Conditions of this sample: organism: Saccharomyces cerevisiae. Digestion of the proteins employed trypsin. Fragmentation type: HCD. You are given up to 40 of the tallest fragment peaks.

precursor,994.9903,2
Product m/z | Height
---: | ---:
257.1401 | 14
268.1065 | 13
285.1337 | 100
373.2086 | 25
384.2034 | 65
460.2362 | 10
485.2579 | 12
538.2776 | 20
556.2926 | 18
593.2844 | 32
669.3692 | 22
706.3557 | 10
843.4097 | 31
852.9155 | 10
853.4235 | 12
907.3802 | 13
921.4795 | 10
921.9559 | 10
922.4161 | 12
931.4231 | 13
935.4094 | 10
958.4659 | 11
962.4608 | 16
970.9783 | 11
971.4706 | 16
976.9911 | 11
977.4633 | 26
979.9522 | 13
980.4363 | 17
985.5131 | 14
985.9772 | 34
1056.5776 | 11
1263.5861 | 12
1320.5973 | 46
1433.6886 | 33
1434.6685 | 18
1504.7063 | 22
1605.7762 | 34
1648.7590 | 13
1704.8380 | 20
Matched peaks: 593.2844: y5, 706.3557: y6, 843.4097: y7, 958.4659: y8, 1263.5861: y11, 1320.5973: y12, 1433.6886: y13, 1504.7063: y14, 1605.7762: y15, 1704.8380: y16, 852.9155: y16++, 285.1337: b2, 384.2034: b3, 485.2579: b4, 556.2926: b5, 669.3692: b6, 1648.7590: b15, 853.4235: b16++, 538.2776: b5-H2O, 257.1401: a2, 985.9772: parent-H2O++
Shortlist:
#1 FHVTALGGTFDHIHDGHK, confident, 99%
Molecular formula: C90H129N27O25 | Theoretical neutral mass: 1987.9653 Da | Neutral mass: 1987.966 Da | Order not fixed by the main ion series: F1-H2, G8-F10, H14-D15, H17-K18